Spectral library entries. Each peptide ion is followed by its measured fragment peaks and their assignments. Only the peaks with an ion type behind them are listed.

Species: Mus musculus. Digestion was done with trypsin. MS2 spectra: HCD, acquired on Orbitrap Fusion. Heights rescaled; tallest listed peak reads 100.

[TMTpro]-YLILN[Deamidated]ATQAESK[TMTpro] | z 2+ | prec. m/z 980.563
305.216,43.30(tag ion) 451.321,60.66(y1) 468.280,100.00(b1) 538.354,41.59(y2) 553.368,21.95(a2) 581.364,76.91(b2) 667.394,21.95(y3) 694.448,89.74(b3) 738.432,33.59(y4) 807.531,40.24(b4)
922.561,57.45(b5) 1038.579,77.62(y7) 1153.604,54.81(y8) 1266.687,27.25(y9)
Probability correct: 99%